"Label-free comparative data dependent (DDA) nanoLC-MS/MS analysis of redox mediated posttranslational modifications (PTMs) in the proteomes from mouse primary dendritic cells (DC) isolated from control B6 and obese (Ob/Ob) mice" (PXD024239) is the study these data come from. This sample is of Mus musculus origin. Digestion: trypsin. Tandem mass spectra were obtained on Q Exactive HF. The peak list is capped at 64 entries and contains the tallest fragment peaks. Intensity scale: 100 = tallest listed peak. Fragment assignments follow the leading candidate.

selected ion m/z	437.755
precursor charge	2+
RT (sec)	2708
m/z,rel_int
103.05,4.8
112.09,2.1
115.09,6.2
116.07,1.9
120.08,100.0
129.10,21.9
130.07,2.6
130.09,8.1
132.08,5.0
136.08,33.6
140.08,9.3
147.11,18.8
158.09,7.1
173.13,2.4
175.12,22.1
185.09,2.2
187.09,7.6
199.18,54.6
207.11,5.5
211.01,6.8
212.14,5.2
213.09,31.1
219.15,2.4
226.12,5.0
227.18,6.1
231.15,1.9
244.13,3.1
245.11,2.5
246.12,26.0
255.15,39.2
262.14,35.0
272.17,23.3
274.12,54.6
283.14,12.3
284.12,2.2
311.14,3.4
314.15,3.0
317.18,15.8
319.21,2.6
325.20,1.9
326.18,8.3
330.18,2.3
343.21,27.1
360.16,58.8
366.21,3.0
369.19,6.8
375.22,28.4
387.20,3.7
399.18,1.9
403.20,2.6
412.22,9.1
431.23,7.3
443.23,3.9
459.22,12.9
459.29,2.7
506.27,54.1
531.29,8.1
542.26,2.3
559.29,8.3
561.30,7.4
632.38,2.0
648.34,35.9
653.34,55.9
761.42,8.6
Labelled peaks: 147.11 = y1, 262.14 = y2, 375.22 = y3, 561.30 = y4, 648.34 = y5, 761.42 = y6, 227.18 = b2, 129.10 = y1-H2O, 130.09 = y1-NH3, 244.13 = y2-H2O, 245.11 = y2-NH3, 199.18 = a2, 369.19 = internal ISW-H2O, 387.20 = internal ISW
Sequences that fit:
* IISWLDK (firm)
Modifications: none | Chemical formula: C42H67N9O11 | Calculated mass: 873.4960 Da | Explained intensity: 25% | Cleavages seen: 6 of 6 | Source protein: Heat shock cognate 71 kDa protein (Hspa8, P63017) | Position in protein: 577-583 | Order not fixed by the main ion series: none